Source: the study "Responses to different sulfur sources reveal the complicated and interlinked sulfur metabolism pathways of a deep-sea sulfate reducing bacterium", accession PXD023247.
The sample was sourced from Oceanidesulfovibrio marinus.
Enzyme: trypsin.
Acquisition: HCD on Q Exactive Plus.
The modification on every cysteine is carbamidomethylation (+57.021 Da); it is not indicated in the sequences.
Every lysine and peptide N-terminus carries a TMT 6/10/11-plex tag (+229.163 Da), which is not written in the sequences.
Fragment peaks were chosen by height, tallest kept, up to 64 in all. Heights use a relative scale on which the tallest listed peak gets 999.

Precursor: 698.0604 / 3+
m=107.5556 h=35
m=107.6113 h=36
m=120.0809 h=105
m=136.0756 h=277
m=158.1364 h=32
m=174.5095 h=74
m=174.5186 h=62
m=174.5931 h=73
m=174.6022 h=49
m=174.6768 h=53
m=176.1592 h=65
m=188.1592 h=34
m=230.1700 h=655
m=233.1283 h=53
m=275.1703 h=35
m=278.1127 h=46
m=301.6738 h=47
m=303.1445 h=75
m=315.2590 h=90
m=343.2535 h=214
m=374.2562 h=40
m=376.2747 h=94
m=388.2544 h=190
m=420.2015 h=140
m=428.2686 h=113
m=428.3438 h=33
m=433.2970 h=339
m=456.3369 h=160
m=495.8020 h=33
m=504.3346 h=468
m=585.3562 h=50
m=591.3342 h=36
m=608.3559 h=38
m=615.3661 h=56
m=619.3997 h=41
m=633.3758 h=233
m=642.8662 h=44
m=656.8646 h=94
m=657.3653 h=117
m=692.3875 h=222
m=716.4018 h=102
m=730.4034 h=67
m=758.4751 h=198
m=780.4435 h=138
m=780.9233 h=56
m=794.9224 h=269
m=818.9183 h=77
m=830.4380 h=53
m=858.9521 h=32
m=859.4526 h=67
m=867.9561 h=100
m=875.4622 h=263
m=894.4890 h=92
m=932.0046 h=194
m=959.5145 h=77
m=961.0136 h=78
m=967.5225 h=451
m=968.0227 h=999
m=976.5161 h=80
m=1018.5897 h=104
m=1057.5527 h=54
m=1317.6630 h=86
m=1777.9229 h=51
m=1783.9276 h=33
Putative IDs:
#1 LIYRPYYNFEAGK 99%
Calculated mass: 2091.1559 Da
Error: +1.7 ppm
Cleavages seen: 11 of 12
From protein: Adenylyl-sulfate reductase subunit alpha (DQK91_00230, A0A6P1ZPA3)
Protein positions: 510-522
Ions assigned:
230.1700  tag ion
504.3346  y3+
433.2970  y2+
136.0756  immonium Y
794.9224  b10++
875.4622  y12++
633.3758  y4+
692.3875  precursor-NH3+++
343.2535  b1+
758.4751  b4-NH3+
388.2544  b4++
456.3369  b2+
780.4435  y5+
657.3653  b8++ isotope
428.2686  b5-NH3++
120.0809  immonium F
1018.5897  b6-NH3+
656.8646  b8++
376.2747  y1+
894.4890  y6+
315.2590  a1+
1317.6630  y9+
818.9183  y11++
730.4034  b9++
615.3661  y4-H2O+
1057.5527  y7+
830.4380  b11++
278.1127  int YN
619.3997  b3+
591.3342  b7-NH3++
428.3438  a2+
858.9521  b12++